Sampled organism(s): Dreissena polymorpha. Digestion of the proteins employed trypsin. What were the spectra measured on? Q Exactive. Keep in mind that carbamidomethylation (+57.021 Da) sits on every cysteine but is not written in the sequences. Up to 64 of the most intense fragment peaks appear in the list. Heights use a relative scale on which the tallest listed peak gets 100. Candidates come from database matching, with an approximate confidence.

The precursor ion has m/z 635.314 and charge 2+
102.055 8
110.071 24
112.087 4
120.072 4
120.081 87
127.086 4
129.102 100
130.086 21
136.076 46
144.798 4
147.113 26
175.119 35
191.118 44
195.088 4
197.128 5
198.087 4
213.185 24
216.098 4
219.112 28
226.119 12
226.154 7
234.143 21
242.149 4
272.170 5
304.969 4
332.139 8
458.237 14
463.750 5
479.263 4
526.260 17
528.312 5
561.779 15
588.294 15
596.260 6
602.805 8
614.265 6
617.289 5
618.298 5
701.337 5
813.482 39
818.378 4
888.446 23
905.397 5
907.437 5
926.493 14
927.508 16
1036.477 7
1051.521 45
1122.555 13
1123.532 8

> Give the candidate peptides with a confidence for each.
1. FAYGSRPQESK 99%

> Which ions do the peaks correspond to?
imm(E) = 102.055; imm(R-NH3) = 112.087; imm(F) = 120.081; y1-H2O = 129.102; y1-NH3 = 130.086; imm(Y) = 136.076; y1 = 147.113; a2 = 191.118; b2 = 219.112; int PQ = 226.119; y2 = 234.143; y9^2+ = 526.260; y10^2+ = 561.779; y5 = 588.294; y8 = 888.446; b8 = 907.437; b9 = 1036.477; y9 = 1051.521; y10 = 1122.555; b10 = 1123.532

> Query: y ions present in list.
y1, y2, y5, y8, y9 and y10.

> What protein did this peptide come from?
Transglutaminase-like domain-containing protein (DPMN_180250, A0A9D4EDV7), residues 103 to 113.

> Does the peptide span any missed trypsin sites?
No, none.

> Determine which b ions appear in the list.
b2, b8, b9 and b10.